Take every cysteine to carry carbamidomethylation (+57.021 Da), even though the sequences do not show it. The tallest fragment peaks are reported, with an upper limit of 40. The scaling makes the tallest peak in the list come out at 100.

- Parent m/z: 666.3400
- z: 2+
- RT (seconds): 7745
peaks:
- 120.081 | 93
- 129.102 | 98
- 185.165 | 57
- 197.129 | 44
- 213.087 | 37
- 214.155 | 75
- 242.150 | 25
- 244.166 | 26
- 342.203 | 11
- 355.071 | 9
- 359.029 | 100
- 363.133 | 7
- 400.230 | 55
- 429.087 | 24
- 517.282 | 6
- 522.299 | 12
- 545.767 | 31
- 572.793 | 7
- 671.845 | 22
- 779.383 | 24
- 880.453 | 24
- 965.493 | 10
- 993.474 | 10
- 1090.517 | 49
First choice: QLPDVFDCLPK
Assignment confidence: 0.99
Mods: only the fixed ones | Calculated monoisotopic mass: 1330.6591 Da | Mass error: +4.7 ppm | Matched intensity: 45% | Protein match: B3/B4 tRNA-binding domain-containing protein (CELE_Y54E10A.6, Q9N3F2) | Protein positions: 82-92 | Protein's organism: Caenorhabditis elegans | Residues the ladder does not order: Q1-L2, D4-V5, F6-D7, C8-L9, P10-K11
Explained peaks:
ion	m/z
y1-H2O	129.102
Imm-F	120.081
a2	214.155
y9++	545.767
y2	244.166
b2	242.150
y6	779.383
y8	993.474
y4	517.282

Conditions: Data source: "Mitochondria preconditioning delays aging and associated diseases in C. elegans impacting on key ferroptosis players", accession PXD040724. The sample was prepared from Caenorhabditis elegans. The sample: material: whole worms; extract: tryptic digest of worm lysate. The digestion used trypsin. Run on Q Exactive.